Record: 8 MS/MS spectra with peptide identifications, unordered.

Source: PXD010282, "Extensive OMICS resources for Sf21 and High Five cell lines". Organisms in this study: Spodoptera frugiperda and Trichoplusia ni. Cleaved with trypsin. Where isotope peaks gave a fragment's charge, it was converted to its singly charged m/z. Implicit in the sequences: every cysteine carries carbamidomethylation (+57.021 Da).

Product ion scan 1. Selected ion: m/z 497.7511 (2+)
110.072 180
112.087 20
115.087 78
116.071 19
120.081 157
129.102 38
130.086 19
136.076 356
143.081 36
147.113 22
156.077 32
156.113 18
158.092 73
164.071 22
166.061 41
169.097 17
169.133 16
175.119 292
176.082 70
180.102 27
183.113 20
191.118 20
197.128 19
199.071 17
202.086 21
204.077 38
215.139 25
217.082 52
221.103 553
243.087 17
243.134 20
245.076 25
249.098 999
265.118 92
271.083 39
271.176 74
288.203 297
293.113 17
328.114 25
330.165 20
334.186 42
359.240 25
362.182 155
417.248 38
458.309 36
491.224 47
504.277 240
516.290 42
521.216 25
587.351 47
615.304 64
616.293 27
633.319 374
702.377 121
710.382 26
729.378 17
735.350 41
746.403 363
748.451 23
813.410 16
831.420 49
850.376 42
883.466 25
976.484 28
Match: [Gln->pyro-Glu]-QHLESELR, 0.99
Elemental formula: C42H67N13O15
Mass error: -0.3 ppm
Marked peaks:
* 110.072 = H immonium
* 112.087 = R-NH3 immonium
* 158.092 = y1-NH3
* 175.119 = y1
* 199.071 = int(ES-H2O)
* 215.139 = int(LE-CO)
* 217.082 = int(ES)
* 221.103 = a2
* 243.134 = int(LE)
* 249.098 = b2
* 271.176 = y2-NH3
* 288.203 = y2
* 330.165 = int(LES)
* 334.186 = a3
* 362.182 = b3
* 417.248 = y3
* 491.224 = b4
* 504.277 = y4
* 615.304 = y5-H2O
* 616.293 = y5-NH3
* 633.319 = y5
* 729.378 = y6-NH3
* 746.403 = y6
* 883.466 = y7

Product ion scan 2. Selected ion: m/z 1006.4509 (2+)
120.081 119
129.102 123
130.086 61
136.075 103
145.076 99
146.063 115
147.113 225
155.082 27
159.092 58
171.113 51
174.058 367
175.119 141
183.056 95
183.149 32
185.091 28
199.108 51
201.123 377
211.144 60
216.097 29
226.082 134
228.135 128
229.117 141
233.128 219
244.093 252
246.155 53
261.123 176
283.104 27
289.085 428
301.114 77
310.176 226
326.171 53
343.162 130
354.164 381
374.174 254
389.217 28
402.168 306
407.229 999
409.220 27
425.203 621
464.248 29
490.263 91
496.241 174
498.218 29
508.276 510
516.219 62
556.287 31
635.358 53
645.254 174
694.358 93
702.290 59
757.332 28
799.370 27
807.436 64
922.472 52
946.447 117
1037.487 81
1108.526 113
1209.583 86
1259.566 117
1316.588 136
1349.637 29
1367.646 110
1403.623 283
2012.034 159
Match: [Acetyl]-MDINEGTTADDLWTPYK, 0.99
Elemental formula: C88H130N20O32S
Mass error: -0.4 ppm
Marked peaks:
* 129.102 = y1-H2O
* 130.086 = y1-NH3
* 136.075 = Y immonium
* 146.063 = a1
* 147.113 = y1
* 159.092 = W immonium
* 171.113 = int(TP-CO)
* 174.058 = b1
* 199.108 = int(TP)
* 201.123 = int(DI-CO)
* 216.097 = int(NE-CO)
* 226.082 = int(NE-H2O)
* 228.135 = int(IN)
* 229.117 = int(DI)
* 233.128 = int(PY-CO)
* 244.093 = int(NE)
* 261.123 = int(PY)
* 283.104 = int(NEG-H2O)
* 289.085 = b2
* 301.114 = int(NEG)
* 310.176 = y2
* 343.162 = int(DIN)
* 374.174 = a3
* 389.217 = y3-H2O
* 402.168 = b3
* 407.229 = y3
* 490.263 = y4-H2O
* 508.276 = y4
* 516.219 = b4
* 645.254 = b5
* 694.358 = y5
* 807.436 = y6
* 922.472 = y7
* 1037.487 = y8
* 1108.526 = y9
* 1209.583 = y10
* 1349.637 = y12-H2O
* 1367.646 = y12

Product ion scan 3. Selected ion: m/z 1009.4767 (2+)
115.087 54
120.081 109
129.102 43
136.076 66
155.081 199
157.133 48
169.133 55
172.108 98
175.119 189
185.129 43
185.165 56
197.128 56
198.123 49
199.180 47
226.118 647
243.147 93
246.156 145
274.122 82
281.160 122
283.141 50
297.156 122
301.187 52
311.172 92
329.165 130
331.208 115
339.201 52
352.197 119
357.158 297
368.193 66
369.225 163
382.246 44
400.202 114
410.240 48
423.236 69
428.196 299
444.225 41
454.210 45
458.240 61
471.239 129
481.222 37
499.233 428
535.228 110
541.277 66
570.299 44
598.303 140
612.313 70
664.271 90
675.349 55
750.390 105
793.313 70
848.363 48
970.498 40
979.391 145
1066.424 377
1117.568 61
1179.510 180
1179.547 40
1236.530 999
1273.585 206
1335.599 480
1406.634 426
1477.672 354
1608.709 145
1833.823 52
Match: LAPGAMAAVGLSWEECEAR, 0.99
Elemental formula: C86H136N24O28S2
Mass error: -0.4 ppm
Marked peaks:
* 155.081 = int(PG)
* 157.133 = a2
* 175.119 = y1
* 185.129 = b2
* 226.118 = int(APG)
* 246.156 = y2
* 274.122 = int(AMA)
* 297.156 = int(APGA)
* 339.201 = b4
* 357.158 = int(PGAM)
* 382.246 = a5
* 410.240 = b5
* 428.196 = int(PGAMA)
* 444.225 = int(GLSW)
* 499.233 = int(PGAMAA)
* 535.228 = y4
* 541.277 = b6
* 612.313 = b7
* 664.271 = y5
* 793.313 = y6
* 979.391 = y7
* 1066.424 = y8
* 1179.510 = y9
* 1236.530 = y10
* 1335.599 = y11
* 1406.634 = y12
* 1477.672 = y13
* 1608.709 = y14
* 1833.823 = y17

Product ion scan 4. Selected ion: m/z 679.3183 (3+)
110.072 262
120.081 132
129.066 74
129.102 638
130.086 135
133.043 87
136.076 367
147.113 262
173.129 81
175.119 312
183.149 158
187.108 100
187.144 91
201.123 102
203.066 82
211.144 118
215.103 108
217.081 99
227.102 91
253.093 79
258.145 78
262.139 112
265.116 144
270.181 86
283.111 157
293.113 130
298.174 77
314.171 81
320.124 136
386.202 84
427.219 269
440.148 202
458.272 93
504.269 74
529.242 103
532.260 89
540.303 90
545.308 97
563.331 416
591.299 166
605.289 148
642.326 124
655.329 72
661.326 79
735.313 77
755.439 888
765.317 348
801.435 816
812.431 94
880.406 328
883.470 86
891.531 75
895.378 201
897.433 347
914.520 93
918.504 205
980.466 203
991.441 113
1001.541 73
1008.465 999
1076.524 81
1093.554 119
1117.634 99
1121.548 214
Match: YIHDLLGASDSVCSDQQK, 0.90
Elemental formula: C85H134N24O32S
Mass error: +0.7 ppm
Marked peaks:
* 110.072 = H immonium
* 129.102 = y1-H2O
* 130.086 = y1-NH3
* 133.043 = C(cam) immonium
* 136.076 = Y immonium
* 147.113 = y1
* 258.145 = y2-NH3
* 386.202 = y3-NH3
* 529.242 = b4
* 605.289 = y5
* 642.326 = b5
* 765.317 = y6
* 812.431 = b7
* 880.406 = y16^2
* 883.470 = b8

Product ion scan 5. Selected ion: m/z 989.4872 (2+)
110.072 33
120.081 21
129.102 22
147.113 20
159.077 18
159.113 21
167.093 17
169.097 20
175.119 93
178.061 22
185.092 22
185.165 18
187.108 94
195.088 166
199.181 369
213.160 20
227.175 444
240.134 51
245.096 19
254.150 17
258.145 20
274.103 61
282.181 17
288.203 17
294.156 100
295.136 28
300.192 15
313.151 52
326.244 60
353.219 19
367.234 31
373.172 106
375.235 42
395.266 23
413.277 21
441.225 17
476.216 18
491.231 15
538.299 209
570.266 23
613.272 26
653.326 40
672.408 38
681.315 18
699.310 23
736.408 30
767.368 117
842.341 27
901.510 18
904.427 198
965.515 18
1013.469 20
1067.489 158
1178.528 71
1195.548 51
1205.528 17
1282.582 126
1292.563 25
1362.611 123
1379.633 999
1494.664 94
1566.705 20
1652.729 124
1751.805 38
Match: LIVSADPSQYHNDYSLR, 0.99
Elemental formula: C87H132N24O29
Mass error: +0.3 ppm
Protein match: SFRICE_007636 (LOC118263421, A0A2H1V2F7)
Marked peaks:
* 110.072 = H immonium
* 159.077 = int(SA)
* 159.113 = int(VS-CO)
* 169.097 = int(VS-H2O)
* 175.119 = y1
* 185.092 = int(PS)
* 185.165 = int(IV-CO)
* 187.108 = int(VS)
* 199.181 = a2
* 213.160 = int(IV)
* 227.175 = b2
* 240.134 = int(VSA-H2O)
* 258.145 = int(VSA)
* 274.103 = int(SAD)
* 282.181 = int(IVS-H2O)
* 288.203 = y2
* 300.192 = int(IVS)
* 313.151 = int(PSQ)
* 326.244 = b3
* 373.172 = int(VSAD)
* 375.235 = y3
* 395.266 = b4-H2O
* 413.277 = b4
* 476.216 = int(PSQY)
* 538.299 = y4
* 613.272 = int(PSQYH)
* 653.326 = y5
* 681.315 = y11-H2O^2
* 767.368 = y6
* 904.427 = y7
* 1067.489 = y8
* 1178.528 = y9-NH3
* 1195.548 = y9
* 1282.582 = y10
* 1362.611 = y11-NH3
* 1379.633 = y11
* 1494.664 = y12
* 1652.729 = y14
* 1751.805 = y15

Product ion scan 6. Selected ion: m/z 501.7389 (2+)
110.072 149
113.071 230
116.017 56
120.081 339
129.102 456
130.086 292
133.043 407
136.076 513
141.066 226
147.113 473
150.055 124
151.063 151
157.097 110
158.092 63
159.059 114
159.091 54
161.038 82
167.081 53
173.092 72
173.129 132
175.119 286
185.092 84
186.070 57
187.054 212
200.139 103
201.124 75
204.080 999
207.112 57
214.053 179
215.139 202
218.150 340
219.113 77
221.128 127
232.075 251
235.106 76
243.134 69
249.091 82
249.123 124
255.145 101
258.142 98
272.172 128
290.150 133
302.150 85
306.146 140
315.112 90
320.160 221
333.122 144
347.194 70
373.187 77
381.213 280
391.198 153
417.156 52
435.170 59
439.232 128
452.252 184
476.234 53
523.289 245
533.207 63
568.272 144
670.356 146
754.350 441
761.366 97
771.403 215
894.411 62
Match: CATFAAYAK, 0.99
Elemental formula: C45H67N11O13S
Mass error: -0.8 ppm
Marked peaks:
* 120.081 = F immonium
* 129.102 = y1-H2O
* 130.086 = y1-NH3
* 133.043 = a1
* 136.076 = Y immonium
* 147.113 = y1
* 173.092 = int(AT)
* 200.139 = y2-H2O
* 201.124 = y2-NH3
* 204.080 = a2
* 207.112 = int(AY-CO)
* 218.150 = y2
* 219.113 = int(FA)
* 221.128 = int(TF-CO)
* 232.075 = b2
* 235.106 = int(AY)
* 249.123 = int(TF)
* 290.150 = int(FAA)
* 302.150 = int(ATF-H2O)
* 306.146 = int(AAY)
* 315.112 = b3-H2O
* 320.160 = int(ATF)
* 333.122 = b3
* 381.213 = y3
* 391.198 = int(ATFA)
* 452.252 = y4
* 523.289 = y5
* 670.356 = y6
* 771.403 = y7

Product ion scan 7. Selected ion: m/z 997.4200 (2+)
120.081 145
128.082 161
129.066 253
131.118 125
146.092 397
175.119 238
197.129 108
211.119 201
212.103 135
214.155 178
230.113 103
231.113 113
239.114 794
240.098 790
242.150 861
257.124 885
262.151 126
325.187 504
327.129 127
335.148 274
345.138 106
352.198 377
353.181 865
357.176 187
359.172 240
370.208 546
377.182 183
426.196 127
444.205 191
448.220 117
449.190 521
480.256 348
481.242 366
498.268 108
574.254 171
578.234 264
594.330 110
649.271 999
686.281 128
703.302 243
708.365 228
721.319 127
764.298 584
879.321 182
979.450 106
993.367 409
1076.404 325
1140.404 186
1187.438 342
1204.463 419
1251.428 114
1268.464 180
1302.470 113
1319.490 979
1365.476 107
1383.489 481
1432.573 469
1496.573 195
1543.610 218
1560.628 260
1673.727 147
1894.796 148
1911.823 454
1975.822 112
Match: QQIQIDQM[Oxidation]NDDAENCR, 0.99
Elemental formula: C76H124N26O33S2
Mass error: -0.6 ppm
Marked peaks:
* 175.119 = y1
* 214.155 = int(QI-CO)
* 239.114 = b2-H2O
* 240.098 = b2-NH3
* 242.150 = int(QI)
* 257.124 = b2
* 335.148 = y2
* 352.198 = b3-H2O
* 353.181 = b3-NH3
* 357.176 = int(QID)
* 370.208 = b3
* 449.190 = y3
* 480.256 = b4-H2O
* 481.242 = b4-NH3
* 498.268 = b4
* 578.234 = y4
* 594.330 = b5-NH3
* 649.271 = y5
* 708.365 = b6-H2O
* 764.298 = y6
* 879.321 = y7
* 993.367 = y8
* 1076.404 = y9-CH4SO
* 1140.404 = y9
* 1204.463 = y10-CH4SO
* 1251.428 = y10-NH3
* 1268.464 = y10
* 1319.490 = y11-CH4SO
* 1365.476 = y11-H2O
* 1383.489 = y11
* 1432.573 = y12-CH4SO
* 1496.573 = y12
* 1560.628 = y13-CH4SO
* 1673.727 = y14-CH4SO

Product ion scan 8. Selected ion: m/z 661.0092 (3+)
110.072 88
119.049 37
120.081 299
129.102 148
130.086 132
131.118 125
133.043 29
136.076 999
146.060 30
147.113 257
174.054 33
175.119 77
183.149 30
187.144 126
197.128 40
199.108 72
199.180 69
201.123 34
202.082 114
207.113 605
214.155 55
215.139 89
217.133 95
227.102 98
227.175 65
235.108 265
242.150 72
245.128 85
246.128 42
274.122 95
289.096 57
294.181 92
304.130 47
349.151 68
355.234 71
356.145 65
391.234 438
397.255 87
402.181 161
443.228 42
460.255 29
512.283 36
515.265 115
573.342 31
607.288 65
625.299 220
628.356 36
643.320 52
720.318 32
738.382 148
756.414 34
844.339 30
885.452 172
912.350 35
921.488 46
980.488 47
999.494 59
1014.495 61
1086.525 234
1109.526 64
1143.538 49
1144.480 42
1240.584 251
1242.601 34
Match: LCQLILPEEELMDHLK, 0.99
Elemental formula: C87H145N21O27S2
Mass error: -0.1 ppm
Marked peaks:
* 110.072 = H immonium
* 129.102 = y1-H2O
* 130.086 = y1-NH3
* 133.043 = C(cam) immonium
* 147.113 = y1
* 246.128 = a2
* 274.122 = b2
* 355.234 = int(QLI)
* 356.145 = int(PEE)
* 397.255 = y3
* 402.181 = b3
* 443.228 = y7^2
* 512.283 = y4
* 515.265 = b4
* 628.356 = b5
* 643.320 = y5
* 756.414 = y6
* 885.452 = y7
* 1014.495 = y8
* 1143.538 = y9
* 1240.584 = y10